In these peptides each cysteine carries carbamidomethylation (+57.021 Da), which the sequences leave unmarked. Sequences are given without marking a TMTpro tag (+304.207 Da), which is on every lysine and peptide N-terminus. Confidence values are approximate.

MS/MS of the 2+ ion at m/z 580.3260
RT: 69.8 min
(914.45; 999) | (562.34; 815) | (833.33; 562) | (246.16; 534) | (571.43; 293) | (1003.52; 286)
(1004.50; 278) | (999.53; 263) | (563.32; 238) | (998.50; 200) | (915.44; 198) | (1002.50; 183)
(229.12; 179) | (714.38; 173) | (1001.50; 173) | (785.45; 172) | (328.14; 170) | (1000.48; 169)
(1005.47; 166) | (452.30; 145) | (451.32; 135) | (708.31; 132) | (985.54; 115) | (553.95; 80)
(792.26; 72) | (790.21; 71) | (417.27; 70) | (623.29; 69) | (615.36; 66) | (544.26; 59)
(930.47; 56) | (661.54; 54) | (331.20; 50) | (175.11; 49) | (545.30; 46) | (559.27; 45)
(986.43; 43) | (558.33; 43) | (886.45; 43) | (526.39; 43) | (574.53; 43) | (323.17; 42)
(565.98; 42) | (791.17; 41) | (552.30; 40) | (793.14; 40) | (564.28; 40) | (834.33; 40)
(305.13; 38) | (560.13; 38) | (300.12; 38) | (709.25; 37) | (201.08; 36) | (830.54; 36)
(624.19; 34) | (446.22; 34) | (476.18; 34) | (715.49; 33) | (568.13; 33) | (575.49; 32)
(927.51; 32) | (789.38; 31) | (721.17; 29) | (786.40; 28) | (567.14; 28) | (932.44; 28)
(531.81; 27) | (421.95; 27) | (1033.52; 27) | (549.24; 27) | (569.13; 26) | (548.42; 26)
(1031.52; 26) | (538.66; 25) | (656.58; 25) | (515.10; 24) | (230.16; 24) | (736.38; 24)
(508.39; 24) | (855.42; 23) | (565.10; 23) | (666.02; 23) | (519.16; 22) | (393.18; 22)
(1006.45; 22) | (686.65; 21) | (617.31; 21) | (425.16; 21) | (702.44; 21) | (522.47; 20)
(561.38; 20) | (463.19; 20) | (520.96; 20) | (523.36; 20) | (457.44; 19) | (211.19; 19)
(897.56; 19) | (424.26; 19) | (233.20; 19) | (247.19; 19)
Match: FYVAEAR
Posterior probability: 99%
Modifications: only the fixed ones | Calculated monoisotopic mass: 1158.6358 Da | Precursor mass error: +1.4 ppm | Cleavages seen: 6 of 6 | Observed mass: 1158.637 Da | Order not shown by the fragments: none
Ions assigned: 914.45 = b5 | 246.16 = y2 | 571.43 = precursor-H2O²⁺ | 915.44 = b5 M+1 | 229.12 = y2-NH3 | 714.38 = b3 | 785.45 = b4 | 452.30 = b1 | 708.31 = y6 | 985.54 = b6 | 615.36 = b2 | 175.11 = y1 | 986.43 = b6 M+1 | 709.25 = y6 M+1 | 446.22 = y4 | 715.49 = b3 M+1 | 786.40 = b4 M+1 | 424.26 = a1

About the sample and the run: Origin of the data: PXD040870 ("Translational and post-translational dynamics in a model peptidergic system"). Source species: Rattus norvegicus. Digestion enzyme: trypsin. For these measurements the instrument was Orbitrap Fusion Lumos and fragmentation was done by CID. Fragment tolerance: 0.5 m/z.